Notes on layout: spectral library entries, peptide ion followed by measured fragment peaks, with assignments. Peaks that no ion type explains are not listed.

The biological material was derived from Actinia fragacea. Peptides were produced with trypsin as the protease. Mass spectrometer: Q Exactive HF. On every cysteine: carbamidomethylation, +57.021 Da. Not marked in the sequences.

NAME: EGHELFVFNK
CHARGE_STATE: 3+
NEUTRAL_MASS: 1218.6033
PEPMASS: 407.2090
MZ Relative Ion
101.11 0.01 immonium K
102.05 0.03 a1
110.07 0.08 immonium H
120.08 1.00 immonium F
129.10 0.35 y1-H2O
130.09 0.08 y1-NH3
147.11 0.18 y1
195.09 0.02 internal GH
215.14 0.03 internal EL-CO
219.15 0.07 internal FV-CO
243.13 0.04 internal EL
243.14 0.01 y2-H2O
244.13 0.04 y2-NH3
247.14 0.04 internal FV
254.15 0.02 y4^2
261.15 0.15 y2
262.12 0.04 internal FN
306.12 0.08 b3-H2O
324.13 0.05 b3
390.21 0.01 y3-H2O
391.20 0.01 y3-NH3
425.18 0.01 a4
435.16 0.22 b4-H2O
453.17 0.06 b4
507.29 0.09 y4
538.26 0.02 a5
548.24 0.20 b5-H2O
566.25 0.06 b5
654.36 0.02 y5
685.33 0.01 a6
695.31 0.04 b6-H2O
713.32 0.02 b6
Match confidence: 0.99

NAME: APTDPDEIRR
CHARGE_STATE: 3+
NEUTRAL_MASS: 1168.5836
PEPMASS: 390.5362
MZ Relative Ion
102.05 0.05 immonium E
112.09 0.03 immonium R-NH3
141.10 0.12 a2
158.09 0.01 y1-NH3
169.10 0.07 b2
171.11 0.04 internal PT-CO
175.12 0.15 y1
181.10 0.02 internal PT-H2O
185.09 0.02 internal DP-CO
189.09 0.02 internal TD-CO
199.11 0.02 internal PT
213.09 0.02 internal DP
217.08 0.02 internal TD
222.65 0.08 y3^2
287.18 0.16 y4^2
296.12 0.02 internal PTD-H2O
314.13 0.04 internal PTD
342.13 0.02 internal PDE
344.69 0.01 y5^2
366.85 0.21 y9^3
384.70 0.05 y6-NH3^2
393.21 1.00 y6^2
444.30 0.01 y3
450.73 0.07 y7^2
492.25 0.02 y8-H2O^2
501.25 0.26 y8^2
526.21 0.02 internal PTDPD
549.78 0.07 y9^2
556.32 0.02 y4-NH3
573.35 0.01 y4
611.31 0.03 internal PDEIR
768.40 0.02 y6-NH3
785.42 0.01 y6
Match confidence: 0.99

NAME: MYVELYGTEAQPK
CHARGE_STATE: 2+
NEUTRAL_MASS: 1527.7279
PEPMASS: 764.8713
MZ Relative Ion
104.05 0.18 immonium M
129.10 0.07 y1-H2O
136.08 0.22 immonium Y
147.11 0.07 y1
201.12 0.12 internal VE-CO
226.15 0.06 y2-H2O
229.12 0.23 internal VE
235.14 0.12 internal YV-CO
243.13 0.08 internal EL
244.16 0.46 y2
263.14 0.07 internal YV
267.11 1.00 a2
295.11 0.83 b2
342.20 0.14 internal VEL
354.21 0.07 y3-H2O
355.20 0.15 y3-NH3
359.15 0.06 internal GTEA
372.22 0.06 y3
392.18 0.13 internal YVE
394.18 0.27 b3
443.26 0.14 y4
495.22 0.07 a4
505.26 0.09 internal YVEL
523.22 0.22 b4
673.35 0.09 y6
730.37 0.60 y7
893.43 0.67 y8
1006.52 0.38 y9
1117.55 0.06 y10-H2O
1135.56 0.40 y10
1234.62 0.26 y11
Match confidence: 0.99

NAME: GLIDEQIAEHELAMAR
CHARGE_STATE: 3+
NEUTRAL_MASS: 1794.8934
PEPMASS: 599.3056
MZ Relative Ion
101.07 0.43 immonium Q
102.05 0.24 immonium E
104.05 0.22 immonium M
110.07 0.23 immonium H
143.12 1.00 a2
171.11 0.41 b2
175.12 0.18 y1
373.13 0.17 internal DEQ
414.21 0.10 y7^2
486.22 0.13 internal IDEQ
561.31 0.19 y5
570.79 0.17 y10^2
626.30 0.18 y11-NH3^2
690.35 0.32 y6
699.34 0.13 y12^2
699.84 0.14 y12^2 iso1
756.85 0.43 y13^2
813.39 0.22 y14^2
827.41 0.30 y7
956.45 0.33 y8
1027.49 0.64 y9
1140.58 0.12 y10
Match confidence: 0.99

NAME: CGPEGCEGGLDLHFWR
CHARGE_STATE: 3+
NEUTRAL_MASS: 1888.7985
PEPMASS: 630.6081
MZ Relative Ion
102.05 0.26 immonium E
110.07 0.18 immonium H
120.08 0.19 immonium F
133.04 0.47 a1
175.12 1.00 y1
190.06 0.39 a2
199.11 0.33 internal PE-CO
218.06 0.42 b2
227.10 0.43 internal PE
284.12 0.27 internal GPE
286.14 0.19 internal GLD
315.11 0.22 b3
323.16 0.21 y4^2
361.20 0.22 y2
508.26 0.57 y3
558.25 0.27 y14^3
558.59 0.37 y14^3 iso1
624.60 0.18 prec-H2O^3
645.32 0.51 y4
723.83 0.20 y12^2
724.32 0.26 y12^2 iso1
758.40 0.43 y5
836.87 0.22 y14^2
837.37 0.32 y14^2 iso1
873.43 0.48 y6
1100.56 0.48 y9
Match confidence: 0.99

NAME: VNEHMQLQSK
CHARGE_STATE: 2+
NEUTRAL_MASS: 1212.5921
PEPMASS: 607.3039
MZ Relative Ion
101.07 0.27 immonium Q
101.11 0.05 immonium K
102.05 0.10 immonium E
110.07 1.00 immonium H
129.10 0.67 y1-H2O
130.09 0.28 y1-NH3
147.11 0.55 y1
186.12 0.08 a2
197.09 0.10 b2-NH3
198.09 0.08 internal QS-H2O
214.12 0.37 b2
216.10 0.14 internal QS
216.13 0.19 y2-H2O
226.08 0.11 internal NE-H2O
234.14 0.65 y2
239.11 0.05 internal EH-CO
242.15 0.08 internal QL
244.09 0.12 internal NE
249.10 0.16 internal EH-H2O
260.11 0.11 internal MQ
267.11 0.18 internal EH
269.10 0.09 internal HM
343.16 0.08 b3
344.19 0.13 y3-H2O
345.17 0.19 y3-NH3
362.20 0.17 y3
373.19 0.07 internal MQL
381.15 0.11 internal NEH
397.16 0.10 internal HMQ
398.15 0.05 internal EHM
436.22 0.39 y7^2
452.22 0.17 a4
475.28 0.23 y4
480.22 0.21 b4
491.74 0.12 y8-H2O^2
500.74 0.06 y8^2
501.24 0.07 internal MQLQ
512.19 0.06 internal NEHM
526.20 0.05 internal EHMQ
549.25 0.10 y9-NH3^2
557.77 0.30 y9^2
583.26 0.06 a5
585.33 0.06 y5-H2O
586.32 0.09 y5-NH3
603.34 0.21 y5
611.26 0.18 b5
734.38 0.53 y6
739.31 0.37 b6
852.40 0.24 b7
871.44 0.35 y7
980.46 0.14 b8
982.46 0.06 y8-H2O
1000.48 0.13 y8
1114.52 0.07 y9
Match confidence: 0.99